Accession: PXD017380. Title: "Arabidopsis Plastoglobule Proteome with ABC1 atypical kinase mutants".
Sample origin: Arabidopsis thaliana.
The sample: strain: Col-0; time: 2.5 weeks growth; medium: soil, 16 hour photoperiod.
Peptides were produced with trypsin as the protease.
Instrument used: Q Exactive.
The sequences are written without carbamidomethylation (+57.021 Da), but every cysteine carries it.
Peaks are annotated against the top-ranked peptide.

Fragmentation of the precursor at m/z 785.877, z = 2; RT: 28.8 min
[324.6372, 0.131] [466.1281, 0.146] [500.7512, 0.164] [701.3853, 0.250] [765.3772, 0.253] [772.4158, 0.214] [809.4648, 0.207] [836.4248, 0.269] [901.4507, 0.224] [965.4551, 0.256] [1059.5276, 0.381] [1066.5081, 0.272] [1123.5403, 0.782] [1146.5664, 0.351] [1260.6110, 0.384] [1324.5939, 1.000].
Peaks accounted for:
y6: 765.3772
y7: 836.4248
y8: 965.4551
y9: 1066.5081
y10: 1123.5403
y12: 1324.5939
y7-CH4SO: 772.4158
y10-CH4SO: 1059.5276
y11-CH4SO: 1146.5664
y12-CH4SO: 1260.6110
Suggested sequence: FVNSGTEACM[Oxidation]GVLR[Methyl]
Estimated probability: 0.35